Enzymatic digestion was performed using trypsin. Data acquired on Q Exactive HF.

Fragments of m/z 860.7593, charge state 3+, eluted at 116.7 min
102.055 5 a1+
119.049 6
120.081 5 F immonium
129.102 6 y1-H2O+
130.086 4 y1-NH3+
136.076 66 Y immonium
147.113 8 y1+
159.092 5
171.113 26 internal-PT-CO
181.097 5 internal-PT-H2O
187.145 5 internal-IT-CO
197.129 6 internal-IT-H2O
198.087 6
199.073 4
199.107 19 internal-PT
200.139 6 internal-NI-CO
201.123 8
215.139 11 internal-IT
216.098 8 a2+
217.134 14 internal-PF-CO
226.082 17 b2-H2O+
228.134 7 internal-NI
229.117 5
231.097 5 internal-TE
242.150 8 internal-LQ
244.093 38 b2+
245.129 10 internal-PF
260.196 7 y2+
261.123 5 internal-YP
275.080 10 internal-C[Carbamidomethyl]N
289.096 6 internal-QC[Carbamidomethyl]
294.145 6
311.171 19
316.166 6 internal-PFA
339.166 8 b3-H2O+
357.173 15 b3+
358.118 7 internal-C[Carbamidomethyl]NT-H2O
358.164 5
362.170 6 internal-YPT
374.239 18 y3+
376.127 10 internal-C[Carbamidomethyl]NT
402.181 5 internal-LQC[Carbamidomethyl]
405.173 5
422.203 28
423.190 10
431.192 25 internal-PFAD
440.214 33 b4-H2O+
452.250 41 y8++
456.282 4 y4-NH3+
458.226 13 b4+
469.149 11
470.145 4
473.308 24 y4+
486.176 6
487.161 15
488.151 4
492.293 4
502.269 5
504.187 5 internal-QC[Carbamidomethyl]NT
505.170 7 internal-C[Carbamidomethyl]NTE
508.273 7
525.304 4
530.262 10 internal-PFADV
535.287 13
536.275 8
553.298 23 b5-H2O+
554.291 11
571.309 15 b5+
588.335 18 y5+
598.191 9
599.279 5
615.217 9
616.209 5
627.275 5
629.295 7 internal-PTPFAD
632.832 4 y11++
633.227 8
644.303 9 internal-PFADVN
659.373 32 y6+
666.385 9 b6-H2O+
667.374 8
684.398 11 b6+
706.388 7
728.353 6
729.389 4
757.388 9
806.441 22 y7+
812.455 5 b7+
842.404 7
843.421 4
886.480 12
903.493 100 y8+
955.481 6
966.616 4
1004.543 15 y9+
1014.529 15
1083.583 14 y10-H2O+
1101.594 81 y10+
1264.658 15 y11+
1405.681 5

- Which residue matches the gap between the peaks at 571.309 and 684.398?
  With a residue mass of 113.084, leucine or isoleucine (L/I) matches the gap of 113.089.

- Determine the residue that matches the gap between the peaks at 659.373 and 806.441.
  A gap of 147.068 fits phenylalanine (F), residue mass 147.068.

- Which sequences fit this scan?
  ENITLLQC[Carbamidomethyl]NTEYPTPFADVNLK
P(correct): 99%